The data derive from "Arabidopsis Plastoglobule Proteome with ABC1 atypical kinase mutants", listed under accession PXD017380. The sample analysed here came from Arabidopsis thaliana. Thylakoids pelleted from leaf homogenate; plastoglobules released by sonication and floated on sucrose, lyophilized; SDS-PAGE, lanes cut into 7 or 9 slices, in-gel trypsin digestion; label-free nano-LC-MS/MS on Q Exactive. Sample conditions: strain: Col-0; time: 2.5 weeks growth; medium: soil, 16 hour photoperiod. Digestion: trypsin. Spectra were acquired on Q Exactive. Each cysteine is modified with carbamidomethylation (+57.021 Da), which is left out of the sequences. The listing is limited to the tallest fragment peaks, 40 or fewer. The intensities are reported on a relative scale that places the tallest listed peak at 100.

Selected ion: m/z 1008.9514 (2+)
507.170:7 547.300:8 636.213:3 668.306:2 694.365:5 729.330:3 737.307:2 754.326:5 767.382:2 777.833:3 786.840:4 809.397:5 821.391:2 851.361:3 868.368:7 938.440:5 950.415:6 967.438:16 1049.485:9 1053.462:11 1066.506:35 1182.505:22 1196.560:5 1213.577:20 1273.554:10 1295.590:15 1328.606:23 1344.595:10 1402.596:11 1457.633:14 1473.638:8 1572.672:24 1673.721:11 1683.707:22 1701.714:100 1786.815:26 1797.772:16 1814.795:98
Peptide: NNAGYPHNVVFDEDEIPS
Assignment confidence: 99%
Modified residues: none
Formula: C88H125N23O32
Monoisotopic mass: 2015.8861 Da
Matched intensity: 77%
Backbone bonds with an ion: 10 of 17
From protein: Plastocyanin major isoform, chloroplastic (DRT112, P42699)
Location: 99-116
Species: Arabidopsis thaliana
Observed mass: 2015.888 Da
Specificity: one end was not made by the enzyme
Fragment annotation: b15 at 1701.714, b16 at 1814.795, b10 at 1066.506, b14 at 1572.672, b12 at 1328.606, b15-H2O at 1683.707, b11 at 1213.577, b9 at 967.438, b16-NH3 at 1797.772, b13 at 1457.633, a15 at 1673.721, b10-NH3 at 1049.485, internal-PHNVV at 547.300, internal-FDED at 507.170, b8 at 868.368, b9-NH3 at 950.415, b11-NH3 at 1196.560, b7 at 754.326, internal-PHNVVF at 694.365, b14++ at 786.840, b15++ at 851.361, b13++ at 729.330, b14-H2O++ at 777.833, b7-NH3 at 737.307